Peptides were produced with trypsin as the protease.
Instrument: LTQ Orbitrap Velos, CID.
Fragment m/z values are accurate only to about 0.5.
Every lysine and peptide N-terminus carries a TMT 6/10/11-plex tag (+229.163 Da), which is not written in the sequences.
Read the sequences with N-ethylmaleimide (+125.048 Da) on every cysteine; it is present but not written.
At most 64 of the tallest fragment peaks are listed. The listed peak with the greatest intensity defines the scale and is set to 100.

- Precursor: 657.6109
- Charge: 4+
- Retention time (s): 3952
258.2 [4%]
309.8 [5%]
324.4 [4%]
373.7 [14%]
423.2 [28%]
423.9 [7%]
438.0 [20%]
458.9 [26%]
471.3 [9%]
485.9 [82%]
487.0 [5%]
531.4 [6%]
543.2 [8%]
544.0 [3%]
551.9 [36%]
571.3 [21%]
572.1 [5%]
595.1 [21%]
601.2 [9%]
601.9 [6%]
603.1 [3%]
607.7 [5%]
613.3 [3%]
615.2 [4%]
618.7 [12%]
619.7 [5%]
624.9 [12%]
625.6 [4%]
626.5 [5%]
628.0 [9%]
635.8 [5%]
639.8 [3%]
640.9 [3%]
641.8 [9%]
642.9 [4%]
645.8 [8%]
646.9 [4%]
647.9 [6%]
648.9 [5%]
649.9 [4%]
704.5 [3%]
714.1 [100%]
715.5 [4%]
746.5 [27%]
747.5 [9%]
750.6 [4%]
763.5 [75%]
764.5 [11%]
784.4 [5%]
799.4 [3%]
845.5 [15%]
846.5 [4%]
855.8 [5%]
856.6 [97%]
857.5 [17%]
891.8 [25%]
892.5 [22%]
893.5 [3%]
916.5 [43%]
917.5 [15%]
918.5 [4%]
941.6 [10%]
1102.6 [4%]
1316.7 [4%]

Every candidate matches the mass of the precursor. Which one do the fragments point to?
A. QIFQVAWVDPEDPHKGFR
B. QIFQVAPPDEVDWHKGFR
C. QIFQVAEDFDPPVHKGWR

Candidate A: QIFQVAWVDPEDPHKGFR.

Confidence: confident
Marked peaks:
373.7: b4^2
423.2: b5^2
438.0: y9^3
458.9: b6^2
471.3: b2
485.9: y6^2
543.2: y7^2
551.9: b7^2
571.3: y12^3
595.1: y13^3
628.0: y14^3
714.1: y10^2
746.5: b4
747.5: b4 isotope
763.5: y11^2
845.5: b5
846.5: b5 isotope
856.6: y12^2
891.8: y13^2
916.5: b6
917.5: b6 isotope
941.6: y14^2
1102.6: b7
1316.7: b9